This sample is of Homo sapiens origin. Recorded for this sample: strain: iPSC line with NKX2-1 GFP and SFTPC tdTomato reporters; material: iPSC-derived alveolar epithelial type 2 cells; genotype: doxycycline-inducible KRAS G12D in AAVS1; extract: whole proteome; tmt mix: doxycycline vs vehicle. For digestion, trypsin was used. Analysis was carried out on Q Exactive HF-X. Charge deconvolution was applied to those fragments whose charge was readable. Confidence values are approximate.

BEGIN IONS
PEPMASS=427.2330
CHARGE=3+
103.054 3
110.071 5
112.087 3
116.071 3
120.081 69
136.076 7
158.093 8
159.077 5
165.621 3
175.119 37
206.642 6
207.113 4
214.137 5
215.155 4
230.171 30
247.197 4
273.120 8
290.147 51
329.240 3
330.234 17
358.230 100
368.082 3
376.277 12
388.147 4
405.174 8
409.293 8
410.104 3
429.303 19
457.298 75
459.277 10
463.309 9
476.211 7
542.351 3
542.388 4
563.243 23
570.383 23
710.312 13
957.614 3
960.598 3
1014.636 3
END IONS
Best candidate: [+229.1629]-QVLFSADDR (0.99)
Formula: C53[13C]4H91N14[15N]O18
Precursor mass error: +0.1 ppm
Explained intensity: 83%
From protein: Fructose-bisphosphate aldolase C (ALDOC, P09972)
Location: 61-69
Neutral mass: 1278.677 Da
Peak assignments: {"112.087": "immonium R-NH3", "120.081": "immonium F", "158.093": "y(1)-NH3", "159.077": "internal SA", "175.119": "y(1)", "230.171": "cleaved tag", "273.120": "y(2)-NH3", "290.147": "y(2)", "330.234": "a(1)", "358.230": "b(1)", "388.147": "y(3)-NH3", "405.174": "y(3)", "429.303": "a(2)", "457.298": "b(2)", "476.211": "y(4)", "542.388": "a(3)", "563.243": "y(5)", "570.383": "b(3)", "710.312": "y(6)"}